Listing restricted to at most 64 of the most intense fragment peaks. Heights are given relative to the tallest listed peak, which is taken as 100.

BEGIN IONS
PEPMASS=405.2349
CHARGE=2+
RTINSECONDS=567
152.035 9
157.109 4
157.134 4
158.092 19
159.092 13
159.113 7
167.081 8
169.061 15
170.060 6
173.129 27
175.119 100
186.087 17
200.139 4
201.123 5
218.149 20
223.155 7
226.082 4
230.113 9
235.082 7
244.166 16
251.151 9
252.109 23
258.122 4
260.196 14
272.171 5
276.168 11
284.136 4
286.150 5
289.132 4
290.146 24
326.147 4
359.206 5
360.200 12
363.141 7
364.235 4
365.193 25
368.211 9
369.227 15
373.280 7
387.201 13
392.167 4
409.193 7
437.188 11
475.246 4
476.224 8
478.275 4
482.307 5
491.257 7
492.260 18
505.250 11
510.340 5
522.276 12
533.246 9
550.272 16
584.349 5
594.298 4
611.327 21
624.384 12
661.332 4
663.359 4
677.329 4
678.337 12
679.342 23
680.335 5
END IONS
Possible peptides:
#1 GQNHLIK: very likely, 95%
Theoretical neutral mass: 808.4555 Da
Precursor mass error: -0.4 ppm
Bond coverage: 5 of 6
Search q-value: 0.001
Precursor neutral mass: 808.455 Da
Order taken from the database: G1-Q2
Assignments:
a2: 158.092
b2-NH3: 169.061
b2: 186.087
y2: 260.196
y6-NH3++: 368.211
y3: 373.280
a4: 409.193
b4: 437.188
y4: 510.340
a5: 522.276
b5-NH3: 533.246
b5: 550.272
y5: 624.384
b6: 663.359

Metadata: Experimental condition: organism: Eulimnogammarus verrucosus; material: hemocytes. Cleaved with trypsin. The experiment used Q Exactive as its mass spectrometer.